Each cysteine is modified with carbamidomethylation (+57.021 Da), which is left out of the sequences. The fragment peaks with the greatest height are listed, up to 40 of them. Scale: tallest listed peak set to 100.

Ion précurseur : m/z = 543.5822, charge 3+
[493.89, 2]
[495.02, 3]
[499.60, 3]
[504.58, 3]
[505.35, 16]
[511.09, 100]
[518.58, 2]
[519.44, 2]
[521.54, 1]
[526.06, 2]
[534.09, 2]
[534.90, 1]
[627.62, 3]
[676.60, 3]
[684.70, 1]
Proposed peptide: YNSHSLENES(ph)IKK - doubtful, 25%; else YNS(ph)HSLENESIKK - doubtful, 20%; else YNSHS(ph)LENESIKK - doubtful, 10%
Localization is not certain.
Observed mass: 1627.725 Da
Fragment ions under the best match: 511.09 precursor-H3PO4(3+); 627.62 y11-H3PO4(2+); 676.60 y11(2+)

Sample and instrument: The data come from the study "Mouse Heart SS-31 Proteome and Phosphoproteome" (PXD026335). The specimen is from Mus musculus. Conditions of this sample: material: heart; extract: phosphopeptide enrichment (Fe-IMAC); method: LTQ Orbitrap Velos, CID ion trap MS/MS. Enzymatic digestion was performed using trypsin. Spectra were acquired by CID fragmentation. Fragment tolerance: 0.5 m/z.